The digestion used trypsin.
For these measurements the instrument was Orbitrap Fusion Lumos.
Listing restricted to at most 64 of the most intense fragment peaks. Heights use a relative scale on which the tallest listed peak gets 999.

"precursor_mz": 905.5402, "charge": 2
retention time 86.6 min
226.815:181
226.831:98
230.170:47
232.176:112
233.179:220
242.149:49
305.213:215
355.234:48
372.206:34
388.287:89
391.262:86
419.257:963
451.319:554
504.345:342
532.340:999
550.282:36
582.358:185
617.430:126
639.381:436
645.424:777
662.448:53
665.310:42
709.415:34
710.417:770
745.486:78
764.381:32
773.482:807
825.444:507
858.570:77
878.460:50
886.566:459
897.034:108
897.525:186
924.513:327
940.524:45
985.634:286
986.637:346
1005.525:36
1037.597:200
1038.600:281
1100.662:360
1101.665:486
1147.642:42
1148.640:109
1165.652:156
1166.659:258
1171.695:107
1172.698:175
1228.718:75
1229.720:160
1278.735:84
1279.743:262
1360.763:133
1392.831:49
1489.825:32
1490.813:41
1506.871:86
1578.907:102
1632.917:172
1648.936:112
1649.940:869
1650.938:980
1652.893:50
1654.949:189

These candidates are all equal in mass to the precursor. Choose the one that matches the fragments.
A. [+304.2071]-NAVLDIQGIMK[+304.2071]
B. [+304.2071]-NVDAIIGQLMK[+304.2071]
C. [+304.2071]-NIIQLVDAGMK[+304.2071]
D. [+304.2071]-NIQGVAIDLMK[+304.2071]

The peptide is [+304.2071]-NIIQLVDAGMK[+304.2071] (C).

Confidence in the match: confident, 99%
Interpreted peaks: 242.149 [internal IQ] | 305.213 [tag ion] | 355.234 [internal IIQ] | 391.262 [a1] | 419.257 [b1] | 451.319 [y1] | 504.345 [a2] | 532.340 [b2] | 582.358 [y2] | 617.430 [a3] | 639.381 [y3] | 645.424 [b3] | 710.417 [y4] | 745.486 [a4] | 773.482 [b4] | 825.444 [y5] | 858.570 [a5] | 886.566 [b5] | 897.034 [precursor-NH3^2] | 924.513 [y6] | 985.634 [b6] | 986.637 [b6 13C] | 1037.597 [y7] | 1100.662 [b7] | 1101.665 [b7 13C] | 1147.642 [y8-H2O] | 1165.652 [y8] | 1171.695 [b8] | 1228.718 [b9] | 1278.735 [y9]